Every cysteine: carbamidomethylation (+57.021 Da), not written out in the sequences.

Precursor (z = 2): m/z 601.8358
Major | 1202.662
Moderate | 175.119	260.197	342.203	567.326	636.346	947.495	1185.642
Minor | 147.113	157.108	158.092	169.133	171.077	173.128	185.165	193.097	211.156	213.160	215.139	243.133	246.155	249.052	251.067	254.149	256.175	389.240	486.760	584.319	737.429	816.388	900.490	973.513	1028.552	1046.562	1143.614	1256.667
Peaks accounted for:
| m/z | ion |
|---|---|
| 175.119 | y1 |
| 636.346 | y5 |
| 947.495 | y8 |
| 1046.562 | y9 |
| 256.175 | b2 |
| 567.326 | b5 |
| 737.429 | b7 |
| 900.490 | b8 |
| 1028.552 | b9 |
| 157.108 | y1-H2O |
| 158.092 | y1-NH3 |
| 1202.662 | precursor |
Candidates:
* RVPVDVAYQR 0.99
Modified residues: none; Molecular formula: C53H87N17O15; Theoretical neutral mass: 1201.6568 Da; Precursor error: +0.2 ppm; Share of listed intensity explained: 72%; Bonds covered: 6 of 9; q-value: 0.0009; Precursor neutral mass: 1201.657 Da

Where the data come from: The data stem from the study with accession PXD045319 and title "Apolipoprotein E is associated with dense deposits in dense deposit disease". The biological source of the sample is Homo sapiens. Recorded for this sample: material: laser-microdissected glomeruli (FFPE kidney biopsy); clinical group: C3 glomerulonephritis. The proteins had been digested by trypsin.